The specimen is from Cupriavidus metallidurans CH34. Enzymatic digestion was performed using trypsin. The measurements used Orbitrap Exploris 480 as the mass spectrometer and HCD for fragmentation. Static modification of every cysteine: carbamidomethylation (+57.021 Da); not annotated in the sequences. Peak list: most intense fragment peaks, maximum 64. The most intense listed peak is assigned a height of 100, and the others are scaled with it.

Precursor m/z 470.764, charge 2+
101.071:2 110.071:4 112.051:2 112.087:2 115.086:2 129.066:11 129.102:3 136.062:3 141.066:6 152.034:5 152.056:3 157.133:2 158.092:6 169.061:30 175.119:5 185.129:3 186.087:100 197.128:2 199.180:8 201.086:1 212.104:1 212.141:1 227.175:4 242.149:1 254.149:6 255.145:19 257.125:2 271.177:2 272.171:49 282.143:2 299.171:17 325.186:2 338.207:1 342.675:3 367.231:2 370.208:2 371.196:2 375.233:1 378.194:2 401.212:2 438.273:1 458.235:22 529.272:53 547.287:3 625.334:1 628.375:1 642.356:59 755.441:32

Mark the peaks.
175.119	y1 +R
272.171	y2 +P
401.212	y3 +E
458.235	y4 +G
529.272	y5 +A
642.356	y6 +L
755.441	y7 +I
186.087	b2 +GQ
299.171	b3 +I
255.145	y2-NH3
625.334	y6-NH3
169.061	b2-NH3
282.143	b3-NH3
158.092	a2
271.177	a3
129.066	int(AG)
157.133	int(LA-CO)
185.129	int(LA)
199.180	int(IL-CO)
227.175	int(IL)
242.149	int(QI)
101.071	imm. Q
112.087	imm. R-NH3

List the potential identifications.
GQILAGEPR, 0.99

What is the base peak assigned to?
The ion b2 gives the peak at m/z 186.087; it corresponds to the first 2 residues (GQ), charge 1+.

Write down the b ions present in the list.
b2 and b3.

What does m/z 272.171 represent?
m/z 272.171, ion y2, the last 2 residues (PR), charge 1+.

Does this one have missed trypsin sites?
None present.